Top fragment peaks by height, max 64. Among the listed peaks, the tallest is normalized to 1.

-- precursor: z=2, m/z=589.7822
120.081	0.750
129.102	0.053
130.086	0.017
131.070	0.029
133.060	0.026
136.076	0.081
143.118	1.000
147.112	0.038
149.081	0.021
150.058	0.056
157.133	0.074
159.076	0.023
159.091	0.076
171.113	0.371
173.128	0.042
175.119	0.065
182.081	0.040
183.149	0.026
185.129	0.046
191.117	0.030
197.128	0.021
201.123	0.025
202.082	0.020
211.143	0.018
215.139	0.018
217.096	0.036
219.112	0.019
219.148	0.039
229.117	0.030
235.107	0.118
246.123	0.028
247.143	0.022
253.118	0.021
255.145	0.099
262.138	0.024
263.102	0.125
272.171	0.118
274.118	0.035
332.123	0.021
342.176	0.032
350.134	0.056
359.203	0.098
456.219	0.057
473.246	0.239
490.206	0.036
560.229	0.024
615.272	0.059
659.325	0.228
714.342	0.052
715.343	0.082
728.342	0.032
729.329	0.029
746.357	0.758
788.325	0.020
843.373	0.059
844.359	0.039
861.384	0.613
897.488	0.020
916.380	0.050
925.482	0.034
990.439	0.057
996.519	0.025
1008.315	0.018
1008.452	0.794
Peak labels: 175.119 y1 +R; 272.171 y2 +P; 359.203 y3 +S; 473.246 y4 +N; 659.325 y5 +W; 746.357 y6 +S; 861.384 y7 +D; 1008.452 y8 +F; 171.113 b2 +AV; 255.145 y2-NH3; 342.176 y3-NH3; 456.219 y4-NH3; 728.342 y6-H2O; 729.329 y6-NH3; 843.373 y7-H2O; 844.359 y7-NH3; 990.439 y8-H2O; 143.118 a2; 202.082 internal NS; 219.148 internal VF-CO; 235.107 internal FD-CO; 246.123 internal SW-CO; 247.143 internal VF; 263.102 internal FD; 274.118 internal SW; 332.123 internal FDS-H2O; 350.134 internal FDS; 120.081 imm. F; 159.091 imm. W
Ranked matches:
* AVFDSWNSPR (confident)
PTMs: none | Molecular formula: C53H75N15O16 | Monoisotopic mass: 1177.5516 Da | Precursor mass error: -1.5 ppm | Backbone bonds with an ion: 8 of 9 | Peptide ends: one end was not made by the enzyme | Order not shown by the fragments: A1-V2

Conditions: organism=Marchantia polymorpha. The peptides result from digestion with trypsin. Acquisition: HCD on Orbitrap Exploris 480.